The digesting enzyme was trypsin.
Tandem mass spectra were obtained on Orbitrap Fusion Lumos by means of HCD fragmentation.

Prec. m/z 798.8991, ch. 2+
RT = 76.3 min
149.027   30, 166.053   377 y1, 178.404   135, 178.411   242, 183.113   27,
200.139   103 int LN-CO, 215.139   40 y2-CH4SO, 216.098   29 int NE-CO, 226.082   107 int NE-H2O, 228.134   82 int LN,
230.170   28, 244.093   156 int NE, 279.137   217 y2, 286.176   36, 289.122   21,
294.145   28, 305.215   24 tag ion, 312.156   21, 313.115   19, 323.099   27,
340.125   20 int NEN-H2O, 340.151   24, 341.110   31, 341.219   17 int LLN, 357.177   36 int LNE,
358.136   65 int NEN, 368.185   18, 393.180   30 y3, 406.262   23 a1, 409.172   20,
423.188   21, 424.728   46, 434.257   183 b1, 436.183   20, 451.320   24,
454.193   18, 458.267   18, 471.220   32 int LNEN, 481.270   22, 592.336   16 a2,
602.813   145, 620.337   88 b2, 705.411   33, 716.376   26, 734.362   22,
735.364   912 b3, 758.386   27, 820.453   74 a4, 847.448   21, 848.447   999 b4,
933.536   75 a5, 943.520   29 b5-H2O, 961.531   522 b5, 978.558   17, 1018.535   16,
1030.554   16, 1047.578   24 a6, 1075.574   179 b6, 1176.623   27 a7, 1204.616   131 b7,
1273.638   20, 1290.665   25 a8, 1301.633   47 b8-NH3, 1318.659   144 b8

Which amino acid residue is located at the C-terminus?
Residue: methionine (M).

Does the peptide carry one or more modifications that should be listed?
Yes. To report: a TMTpro tag on the N-terminus and oxidation on M10.

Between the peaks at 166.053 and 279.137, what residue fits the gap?
Delta = 113.084; match: leucine or isoleucine (L/I) (residue mass 113.084).

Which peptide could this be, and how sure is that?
{"(+304.21)-EWDLLNENIM(+15.99)": "secure"}